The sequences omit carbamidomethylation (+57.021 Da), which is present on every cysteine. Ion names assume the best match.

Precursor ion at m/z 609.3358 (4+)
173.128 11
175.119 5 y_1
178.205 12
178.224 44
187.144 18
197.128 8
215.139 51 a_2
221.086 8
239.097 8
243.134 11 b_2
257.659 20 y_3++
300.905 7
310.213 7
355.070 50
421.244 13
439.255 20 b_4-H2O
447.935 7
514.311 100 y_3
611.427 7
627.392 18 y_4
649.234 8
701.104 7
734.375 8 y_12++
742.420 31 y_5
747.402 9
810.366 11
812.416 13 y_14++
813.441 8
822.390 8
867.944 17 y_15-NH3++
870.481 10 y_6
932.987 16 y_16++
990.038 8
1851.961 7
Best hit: EILTLLQGVHQGAGFQDIPK[GG]R [90%]
Modified residues: a diglycine remnant of ubiquitin on K20
Calculated monoisotopic mass: 2433.3128 Da
Bond coverage: 9 of 20
From protein: Translin (TSN, Q15631)
Residues: 37-57
Order not shown by the fragments: E1-I2, L3-L5, L6-Q7, G8-V9, H10-F15, P19-K20

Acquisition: This one is from Homo sapiens. Proteins were subjected to digestion with trypsin. Fragmentation by HCD; spectra measured on Orbitrap Fusion Lumos.